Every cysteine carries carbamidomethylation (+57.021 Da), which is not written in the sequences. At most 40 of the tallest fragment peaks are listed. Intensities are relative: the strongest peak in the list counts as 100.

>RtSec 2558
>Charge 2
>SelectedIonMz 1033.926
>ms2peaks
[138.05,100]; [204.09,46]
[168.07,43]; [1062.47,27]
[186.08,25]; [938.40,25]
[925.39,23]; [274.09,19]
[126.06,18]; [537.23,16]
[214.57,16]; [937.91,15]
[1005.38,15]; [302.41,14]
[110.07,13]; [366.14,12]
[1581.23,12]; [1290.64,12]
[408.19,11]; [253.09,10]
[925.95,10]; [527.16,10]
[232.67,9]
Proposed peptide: GCHDGYSLDGPEEIECTK
How sure: strong
Mods: only the fixed ones
Formula: C84H127N23O34S2
Monoisotopic mass: 2065.8357 Da
Intensity explained: 23%
Backbone bonds with an ion: 5 of 17
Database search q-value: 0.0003
Protein: Beta-2-glycoprotein 1 (APOH, P02749)
Taxon: Homo sapiens
Residues whose order the peaks leave open: G1-C2, H3-G5, Y6-D9, G10-I14, C16-K18
Fragment ions:
110.07	imm. H
408.19	y(3)+
527.16	b(5)+
537.23	y(4)+
925.39	y(16)++
1005.38	b(9)+
1062.47	y(9)+

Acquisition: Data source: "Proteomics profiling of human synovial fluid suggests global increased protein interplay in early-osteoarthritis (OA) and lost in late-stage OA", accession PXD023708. The sample comes from Homo sapiens. Recorded for this sample: material: synovial fluid; clinical group: knee osteoarthritis. Digested with trypsin. MS2 spectra: HCD, acquired on Q Exactive HF-X.